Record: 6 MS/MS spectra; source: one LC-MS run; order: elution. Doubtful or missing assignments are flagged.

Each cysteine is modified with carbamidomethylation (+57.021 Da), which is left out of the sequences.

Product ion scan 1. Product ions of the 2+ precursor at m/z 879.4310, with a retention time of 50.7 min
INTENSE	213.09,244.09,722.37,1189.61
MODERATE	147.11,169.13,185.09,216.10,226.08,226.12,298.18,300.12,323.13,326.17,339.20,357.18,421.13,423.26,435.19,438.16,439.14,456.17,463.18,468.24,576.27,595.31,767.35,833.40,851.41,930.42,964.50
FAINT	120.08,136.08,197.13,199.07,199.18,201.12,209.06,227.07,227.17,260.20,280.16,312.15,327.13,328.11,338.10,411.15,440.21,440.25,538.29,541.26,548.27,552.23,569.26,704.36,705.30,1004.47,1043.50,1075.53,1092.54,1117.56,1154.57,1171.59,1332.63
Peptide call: QN[Deamidated]PDIPQLEPSDYLK (60%) or Q[Deamidated]NPDIPQLEPSDYLK (40%)
The site of the modification is ambiguous.
Measured neutral mass: 1756.847 Da
Matched peaks (top candidate): 213.09 N[Deamidated]P internal, 1189.61 y10, 722.37 y6, 244.09 b2, 326.17 PDI internal, 438.16 b4-18, 468.24 PQLE internal, 226.08 b2-18, 226.12 PQ internal, 456.17 b4, 964.50 y8, 595.31 y10^2, 147.11 y1, 851.41 y7, 300.12 PSD internal, 339.20 IPQ internal, 463.18 PSDY internal, 185.09 PS internal, 423.26 y3, 576.27 PSDYL internal, 439.14 b4-17, 833.40 y7-18, 323.13 b3-18, 216.10 a2, 704.36 y6-18, 1171.59 y10-18, 552.23 b5-17, 260.20 y2, 328.11 N[Deamidated]PD internal, 541.26 a5, 1075.53 y9-17, 227.07 b2-17, 538.29 y4, 136.08 imm. Y, 569.26 b5

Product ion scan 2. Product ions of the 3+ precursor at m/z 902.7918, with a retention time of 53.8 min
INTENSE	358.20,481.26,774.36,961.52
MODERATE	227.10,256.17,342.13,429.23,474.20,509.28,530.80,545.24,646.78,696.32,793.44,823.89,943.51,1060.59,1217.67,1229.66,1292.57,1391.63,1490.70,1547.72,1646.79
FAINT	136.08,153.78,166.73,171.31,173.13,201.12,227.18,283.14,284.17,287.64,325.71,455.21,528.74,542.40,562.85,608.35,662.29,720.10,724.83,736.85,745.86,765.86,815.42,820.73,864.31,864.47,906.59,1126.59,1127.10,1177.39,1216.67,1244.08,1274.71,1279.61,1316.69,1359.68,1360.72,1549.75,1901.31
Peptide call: DPEIQ[Deamidated]EALHEEVVGVVPAGQVPQHK (99%)
Measured neutral mass: 2705.354 Da
Matched peaks: 961.52 y9, 481.26 y9^2, 774.36 b14^2, 646.78 b11^2, 509.28 y4, 696.32 b12^2, 342.13 b3, 1391.63 b12, 1060.59 y10, 530.80 y10^2, 1547.72 b14, 793.44 y7, 227.10 PE internal, 1292.57 b11, 256.17 VVG internal, 823.89 b15^2, 1646.79 b15, 1490.70 b13, 1217.67 y12 iso1, 455.21 b4, 765.86 b14-17^2, 745.86 b13^2, 1216.67 y12, 736.85 b13-18^2, 284.17 y2, 864.47 y8, 608.35 y5, 1126.59 y21^2

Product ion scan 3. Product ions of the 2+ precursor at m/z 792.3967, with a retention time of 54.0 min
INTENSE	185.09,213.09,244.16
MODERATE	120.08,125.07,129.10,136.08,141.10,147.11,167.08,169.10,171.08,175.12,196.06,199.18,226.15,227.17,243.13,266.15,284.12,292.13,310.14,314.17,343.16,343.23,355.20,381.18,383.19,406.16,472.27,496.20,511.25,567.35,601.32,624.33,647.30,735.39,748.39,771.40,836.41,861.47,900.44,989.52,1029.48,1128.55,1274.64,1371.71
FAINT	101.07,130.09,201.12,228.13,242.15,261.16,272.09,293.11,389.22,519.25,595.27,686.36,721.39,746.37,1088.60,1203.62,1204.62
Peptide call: DPPADVQLFQ[Deamidated]EVPK (99%)
Measured neutral mass: 1582.779 Da
Matched peaks: 185.09 a2, 244.16 y2, 213.09 b2, 284.12 PAD internal, 120.08 imm. F, 1371.71 y12, 310.14 b3, 624.33 PADVQL internal, 292.13 b3-18, 226.15 y2-18, 383.19 PADV internal, 381.18 b4, 129.10 y1-18, 748.39 y6, 511.25 PADVQ internal, 147.11 y1, 406.16 FQ[Deamidated]E internal, 141.10 PA-28 internal, 343.23 y3, 169.10 PA internal, 989.52 y8, 836.41 b8, 601.32 y5, 343.16 DVQ internal, 266.15 PPA internal, 496.20 b5, 472.27 y4, 861.47 y7, 228.13 VQ internal, 242.15 QL internal, 1204.62 y10 iso1, 686.36 y12^2, 130.09 y1-17, 261.16 LF internal, 389.22 QLF internal, 595.27 b6, 1203.62 y10, 101.07 imm. Q, 519.25 LFQ[Deamidated]E internal, 1088.60 y9

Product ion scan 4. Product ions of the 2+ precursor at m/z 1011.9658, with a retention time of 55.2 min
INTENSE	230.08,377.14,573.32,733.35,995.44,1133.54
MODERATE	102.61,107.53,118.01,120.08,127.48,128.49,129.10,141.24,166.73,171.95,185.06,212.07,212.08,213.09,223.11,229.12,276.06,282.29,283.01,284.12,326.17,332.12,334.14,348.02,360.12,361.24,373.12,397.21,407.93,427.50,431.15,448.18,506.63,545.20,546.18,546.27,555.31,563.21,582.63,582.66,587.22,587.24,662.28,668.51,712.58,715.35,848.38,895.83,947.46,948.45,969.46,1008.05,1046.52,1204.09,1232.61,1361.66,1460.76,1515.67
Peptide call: DNFADVQ[Deamidated]VSVVDCPDLTK (99%)
Measured neutral mass: 2021.917 Da
Matched peaks: 230.08 b2, 573.32 y5, 733.35 y6, 377.14 b3, 1133.54 y10, 120.08 imm. F, 334.14 FAD internal, 563.21 b5, 431.15 b4-17, 947.46 y8, 848.38 y7, 1232.61 y11, 326.17 PDL internal, 546.18 b5-17, 448.18 b4, 1361.66 y12, 276.06 DC internal, 662.28 b6, 373.12 DCP internal, 129.10 y1-18, 361.24 y3, 212.07 b2-18, 360.12 b3-17, 1046.52 y9, 229.12 VQ[Deamidated] internal, 555.31 y5-18, 213.09 PD internal, 545.20 b5-18, 715.35 y6-18

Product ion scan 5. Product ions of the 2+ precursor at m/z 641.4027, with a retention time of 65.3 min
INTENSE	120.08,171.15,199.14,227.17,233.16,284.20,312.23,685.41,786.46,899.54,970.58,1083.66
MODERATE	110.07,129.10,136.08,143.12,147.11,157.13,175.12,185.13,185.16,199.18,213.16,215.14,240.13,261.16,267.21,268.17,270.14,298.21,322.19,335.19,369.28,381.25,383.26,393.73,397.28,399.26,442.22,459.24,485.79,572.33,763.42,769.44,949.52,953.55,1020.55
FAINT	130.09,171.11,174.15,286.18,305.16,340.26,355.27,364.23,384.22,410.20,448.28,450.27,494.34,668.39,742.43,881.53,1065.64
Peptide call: VVLALTLLHFR (99%)
Measured neutral mass: 1280.791 Da
Matched peaks: 171.15 a2, 199.14 b2, 970.58 y8, 786.46 y6, 120.08 imm. F, 1083.66 y9, 899.54 y7, 284.20 VLA internal, 685.41 y5, 312.23 b3, 227.17 LL internal, 572.33 y4, 199.18 LL-28 internal, 185.13 LA internal, 459.24 y3, 213.16 VL internal, 397.28 VLAL internal, 298.21 LAL internal, 157.13 LA-28 internal, 185.16 VL-28 internal, 175.12 y1, 322.19 y2, 383.26 b4, 442.22 y3-17, 215.14 LT internal, 393.73 y6^2, 485.79 y8^2, 110.07 imm. H, 953.55 y8-17, 399.26 LALT internal, 769.44 y6-17, 268.17 ALT-18 internal, 286.18 ALT internal, 450.27 y7^2, 881.53 y7-18, 355.27 a4, 305.16 y2-17, 364.23 LLH internal, 668.39 y5-17

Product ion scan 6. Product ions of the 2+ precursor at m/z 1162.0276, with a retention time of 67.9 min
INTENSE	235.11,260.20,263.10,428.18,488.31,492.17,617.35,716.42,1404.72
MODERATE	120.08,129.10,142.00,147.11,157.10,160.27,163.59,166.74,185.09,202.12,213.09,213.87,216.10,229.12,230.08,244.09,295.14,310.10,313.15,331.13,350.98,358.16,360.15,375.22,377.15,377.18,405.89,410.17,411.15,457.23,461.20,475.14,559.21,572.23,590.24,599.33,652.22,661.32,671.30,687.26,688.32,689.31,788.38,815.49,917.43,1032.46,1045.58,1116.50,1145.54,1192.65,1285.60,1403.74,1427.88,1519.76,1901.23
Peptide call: DFNDPSQDPDFTQ[Deamidated]VVELDLK (99%)
Measured neutral mass: 2322.041 Da
Matched peaks: 428.18 DPSQ internal, 235.11 a2, 1404.72 y12, 617.35 y5, 716.42 y6, 263.10 b2, 488.31 y4, 260.20 y2, 492.17 b4, 313.15 PSQ internal, 185.09 PS internal, 815.49 y7, 375.22 y3, 147.11 y1, 457.23 Q[Deamidated]VVE internal, 689.31 PDFTQ[Deamidated]V internal, 157.10 PS-28 internal, 1045.58 y9, 213.09 DP internal, 377.15 b3, 129.10 y1-18, 475.14 b4-17, 461.20 PDFT internal, 229.12 Q[Deamidated]V internal, 358.16 ELD internal, 360.15 PDF internal, 331.13 SQD internal, 120.08 imm. F, 1192.65 y10, 1519.76 y13, 230.08 ND internal, 295.14 PSQ-18 internal, 590.24 PDFTQ[Deamidated] internal, 244.09 QD internal, 216.10 SQ internal, 599.33 y5-18

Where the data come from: Species sampled: Homo sapiens. Sample conditions: clinical group: histologically normal; time: adult; material: liver; extract: basic reversed-phase peptide fractionation; method: basic reversed-phase fractionation, LTQ Orbitrap Velos; fraction: 15. The peptides come from proteins digested with trypsin. The fragmentation method was HCD.